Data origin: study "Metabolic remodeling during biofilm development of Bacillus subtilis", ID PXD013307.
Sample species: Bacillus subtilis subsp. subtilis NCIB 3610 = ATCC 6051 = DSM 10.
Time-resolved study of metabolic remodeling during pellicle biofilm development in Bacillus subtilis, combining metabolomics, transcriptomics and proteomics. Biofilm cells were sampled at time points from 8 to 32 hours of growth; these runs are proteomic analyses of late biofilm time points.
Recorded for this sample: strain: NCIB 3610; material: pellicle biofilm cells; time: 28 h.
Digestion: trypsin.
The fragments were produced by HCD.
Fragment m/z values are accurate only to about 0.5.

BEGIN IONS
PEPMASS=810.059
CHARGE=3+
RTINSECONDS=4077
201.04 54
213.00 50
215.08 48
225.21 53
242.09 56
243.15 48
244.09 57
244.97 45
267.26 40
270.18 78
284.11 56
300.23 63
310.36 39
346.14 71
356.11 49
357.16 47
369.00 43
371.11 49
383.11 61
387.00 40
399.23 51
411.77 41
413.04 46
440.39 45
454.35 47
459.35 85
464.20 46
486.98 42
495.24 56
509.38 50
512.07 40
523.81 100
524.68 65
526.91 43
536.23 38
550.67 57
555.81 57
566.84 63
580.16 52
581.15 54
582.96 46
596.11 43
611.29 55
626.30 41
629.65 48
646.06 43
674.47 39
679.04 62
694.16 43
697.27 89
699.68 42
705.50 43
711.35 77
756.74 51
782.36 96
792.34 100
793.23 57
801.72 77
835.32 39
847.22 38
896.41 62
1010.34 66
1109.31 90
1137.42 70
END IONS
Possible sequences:
1. M(+15.99)C(+57.02)NQIAIAAGMIGVAEAMAYAQK (confidence 0.75)
2. MC(+57.02)NQIAIAAGM(+15.99)IGVAEAMAYAQK (confidence 0.15)
Taxon: Bacillus subtilis
Precursor neutral mass: 2427.155 Da
Annotation (top candidate): 346.14 is y3, 509.38 is y4, 580.16 is y5, 711.35 is y6, 782.36 is y7, 626.30 is y12(2+), 847.22 is b7, 646.06 is b12(2+), 674.47 is b13(2+)